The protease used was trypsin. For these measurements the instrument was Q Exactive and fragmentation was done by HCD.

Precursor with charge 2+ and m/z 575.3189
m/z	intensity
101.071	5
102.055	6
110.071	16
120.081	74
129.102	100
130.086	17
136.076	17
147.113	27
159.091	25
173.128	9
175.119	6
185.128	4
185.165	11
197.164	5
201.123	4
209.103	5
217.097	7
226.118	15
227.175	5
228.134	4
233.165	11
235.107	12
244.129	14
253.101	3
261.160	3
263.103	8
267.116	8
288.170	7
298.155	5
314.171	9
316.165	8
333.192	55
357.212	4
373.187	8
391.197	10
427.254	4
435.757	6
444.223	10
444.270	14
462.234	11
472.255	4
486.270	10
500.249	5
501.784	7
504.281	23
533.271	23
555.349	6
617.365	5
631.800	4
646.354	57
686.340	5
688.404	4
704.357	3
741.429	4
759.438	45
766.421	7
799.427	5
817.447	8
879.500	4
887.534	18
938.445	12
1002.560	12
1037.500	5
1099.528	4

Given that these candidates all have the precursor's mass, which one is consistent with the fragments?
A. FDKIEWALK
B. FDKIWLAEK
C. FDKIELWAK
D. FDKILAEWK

Answer: D

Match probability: 99%
Interpreted peaks:
102.055 imm. E
120.081 imm. F
129.102 y1-H2O
130.086 y1-NH3
147.113 y1
159.091 imm. W
185.128 int(LA)
227.175 int(IL)
235.107 a2
244.129 b4-NH3^2
263.103 b2
314.171 int(LAE)
316.165 y2-NH3
333.192 y2
357.212 int(DKI)
373.187 b3-H2O
391.197 b3
427.254 int(ILAE)
435.757 y7-NH3^2
444.223 y3-H2O
444.270 y7^2
462.234 y3
486.270 b4-H2O
500.249 int(LAEW)
501.784 y8^2
504.281 b4
533.271 y4
617.365 b5
646.354 y5
688.404 b6
741.429 y6-H2O
759.438 y6
799.427 b7-H2O
817.447 b7
887.534 y7
1002.560 y8